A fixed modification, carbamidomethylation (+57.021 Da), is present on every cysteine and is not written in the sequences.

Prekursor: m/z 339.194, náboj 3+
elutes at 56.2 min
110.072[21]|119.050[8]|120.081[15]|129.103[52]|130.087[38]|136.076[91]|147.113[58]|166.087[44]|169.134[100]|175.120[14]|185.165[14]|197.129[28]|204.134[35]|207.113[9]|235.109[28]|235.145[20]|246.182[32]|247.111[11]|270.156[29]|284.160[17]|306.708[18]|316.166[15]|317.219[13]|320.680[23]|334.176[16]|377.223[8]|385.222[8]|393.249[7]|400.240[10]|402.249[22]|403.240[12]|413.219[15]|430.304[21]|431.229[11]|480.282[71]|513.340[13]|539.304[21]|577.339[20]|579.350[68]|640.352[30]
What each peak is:
mz,ion
110.072,immonium H
136.076,immonium Y
175.120,y1
235.145,a2
270.156,y4 2+
320.680,y5 2+
377.223,y6 2+
385.222,y3-NH3
402.249,y3
539.304,y4
640.352,y5
Candidates:
  YVITHLNR (prob. 0.99)
Molecular formula: C46H74N14O12
Monoisotopic mass: 1014.5611 Da
Matched intensity: 26%
Backbone bonds with an ion: 5 of 7
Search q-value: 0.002
Observed mass: 1014.560 Da

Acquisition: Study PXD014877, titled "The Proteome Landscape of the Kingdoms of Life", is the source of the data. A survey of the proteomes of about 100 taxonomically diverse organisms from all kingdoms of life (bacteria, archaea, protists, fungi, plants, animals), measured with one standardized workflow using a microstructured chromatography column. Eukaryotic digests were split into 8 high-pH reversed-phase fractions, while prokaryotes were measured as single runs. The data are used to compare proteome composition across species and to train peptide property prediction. Sample details: organism: Gallus gallus; fraction: high-pH fraction 7. Proteins were proteolysed with trypsin. Fragment spectra were generated by HCD and measured on Q Exactive.